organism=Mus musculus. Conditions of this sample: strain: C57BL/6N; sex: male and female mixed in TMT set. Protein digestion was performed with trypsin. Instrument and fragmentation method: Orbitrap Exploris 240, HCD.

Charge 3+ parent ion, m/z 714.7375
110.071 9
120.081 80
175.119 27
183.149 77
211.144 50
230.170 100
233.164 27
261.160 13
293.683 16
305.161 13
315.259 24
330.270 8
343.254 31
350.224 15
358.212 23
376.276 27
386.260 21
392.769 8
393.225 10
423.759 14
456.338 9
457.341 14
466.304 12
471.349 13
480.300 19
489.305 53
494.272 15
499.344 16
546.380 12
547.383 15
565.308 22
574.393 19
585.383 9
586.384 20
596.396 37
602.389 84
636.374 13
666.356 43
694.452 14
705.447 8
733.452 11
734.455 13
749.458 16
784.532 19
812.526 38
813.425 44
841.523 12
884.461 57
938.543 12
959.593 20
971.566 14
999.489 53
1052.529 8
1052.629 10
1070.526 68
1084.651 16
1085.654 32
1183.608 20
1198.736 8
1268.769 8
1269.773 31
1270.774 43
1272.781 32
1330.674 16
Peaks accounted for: 175.119 = y1 | 393.225 = y3 | 494.272 = y4 | 565.308 = y5 | 666.356 = y6 | 813.425 = y7 | 884.461 = y8 | 999.489 = y9 | 1070.526 = y10 | 1183.608 = y11 | 1330.674 = y12 | 489.305 = b2 | 602.389 = b3 | 350.224 = b4++ | 812.526 = b5 | 959.593 = b6 | 480.300 = b6++ | 305.161 = y2-NH3 | 574.393 = a3 | 784.532 = a5 | 183.149 = int LP-CO | 211.144 = int LP | 233.164 = int IF-CO | 261.160 = int IF | 358.212 = int PIF | 471.349 = int K(tmt)L | 120.081 = imm. F | 230.170 = whole tag
Interpretation: MK(tmt)LPIFIADAFTATAFR (prob. 0.99)
Modifications: a TMT 6/10/11-plex tag on K2; Error: -0.2 ppm; Share of listed intensity explained: 63%; Cleavages seen: 14 of 16; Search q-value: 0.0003; Neutral mass: 2141.191 Da; Residues whose order the peaks leave open: M1-K2, A15-F16